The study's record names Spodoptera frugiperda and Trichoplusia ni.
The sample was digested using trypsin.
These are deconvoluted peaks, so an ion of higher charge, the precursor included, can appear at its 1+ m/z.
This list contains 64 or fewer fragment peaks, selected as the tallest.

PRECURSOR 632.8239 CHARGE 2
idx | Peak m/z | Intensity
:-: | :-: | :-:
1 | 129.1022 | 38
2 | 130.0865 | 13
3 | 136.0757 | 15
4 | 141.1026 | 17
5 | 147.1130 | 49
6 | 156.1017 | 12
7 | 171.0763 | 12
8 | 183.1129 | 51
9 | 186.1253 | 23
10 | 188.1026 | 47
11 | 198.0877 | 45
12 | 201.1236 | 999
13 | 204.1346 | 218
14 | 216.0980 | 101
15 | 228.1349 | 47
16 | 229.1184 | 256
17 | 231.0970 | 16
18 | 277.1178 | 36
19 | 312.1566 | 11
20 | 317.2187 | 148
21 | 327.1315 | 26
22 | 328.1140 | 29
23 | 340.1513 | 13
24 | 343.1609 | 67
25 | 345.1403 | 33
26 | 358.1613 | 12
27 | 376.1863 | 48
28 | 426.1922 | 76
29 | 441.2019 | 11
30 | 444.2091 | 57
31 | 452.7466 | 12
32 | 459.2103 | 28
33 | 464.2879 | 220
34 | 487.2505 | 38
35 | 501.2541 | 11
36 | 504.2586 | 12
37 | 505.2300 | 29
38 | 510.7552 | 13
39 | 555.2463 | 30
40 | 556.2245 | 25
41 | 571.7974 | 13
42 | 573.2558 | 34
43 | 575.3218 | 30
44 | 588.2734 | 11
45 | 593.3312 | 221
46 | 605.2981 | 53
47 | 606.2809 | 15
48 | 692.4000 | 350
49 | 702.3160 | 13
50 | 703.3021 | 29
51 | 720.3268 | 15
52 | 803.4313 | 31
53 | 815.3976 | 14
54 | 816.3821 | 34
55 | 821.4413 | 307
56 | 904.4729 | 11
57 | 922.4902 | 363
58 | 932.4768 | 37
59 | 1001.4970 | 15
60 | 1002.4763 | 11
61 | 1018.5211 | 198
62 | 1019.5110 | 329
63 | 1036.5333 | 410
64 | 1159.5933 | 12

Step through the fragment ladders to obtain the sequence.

For the precursor at m/z 632.8239 in charge state 2+, the neutral mass is 1263.633 Da.

With water plus a proton (19.018) as the starting point, the y ladder from the C-terminus reads:
y1 147.1130: +128.0952 = K
y2 204.1346: +57.0216 = G
y3 317.2187: +113.0841 = L/I
y4 464.2879: +147.0692 = F
y5 593.3312: +129.0433 = E
y6 692.4000: +99.0688 = V
y7 821.4413: +129.0413 = E
y8 922.4902: +101.0489 = T
y9 1036.5333: +114.0431 = N
From the last y ion up to MH+: 228.11 = a gap, perhaps D + L/I, or E + V, or M + P

Beginning at a proton (1.007), read the b ions from the N-terminus:
b2 229.1184: +228.1111 = a gap, perhaps D + L/I, or E + V, or M + P
b3 343.1609: +114.0425 = N
b4 444.2091: +101.0482 = T
b5 573.2558: +129.0467 = E

The steps fix <gap 228.1111>NTEVEFLGK, where a mass stands for residues that they leave open. L = Leu or Ile.

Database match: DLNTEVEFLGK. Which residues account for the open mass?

- DL: calculated 228.111, observed 228.1111
The whole peptide comes to 1263.635 Da, against 1263.633 measured.

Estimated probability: 99%
Marked peaks: y1-H2O 129.1022; y1-NH3 130.0865; y1 147.1130; y2-H2O 186.1253; internal NT-CO 188.1026; internal NT-H2O 198.0877; a2 201.1236; y2 204.1346; internal NT 216.0980; internal LN 228.1349; b2 229.1184; internal TE 231.0970; internal EF 277.1178; y3 317.2187; internal NTE-H2O 327.1315; internal EVE-H2O 340.1513; b3 343.1609; internal NTE 345.1403; internal EVE 358.1613; internal VEF 376.1863; b4 444.2091; y8-H2O^2 452.7466; internal TEVE 459.2103; y4 464.2879; internal EVEF 505.2300; b5-H2O 555.2463; b5-NH3 556.2245; b5 573.2558; y5 593.3312; y6 692.4000; y7-H2O 803.4313; y7 821.4413; y8-H2O 904.4729; y8 922.4902; y9-H2O 1018.5211; y9-NH3 1019.5110; y9 1036.5333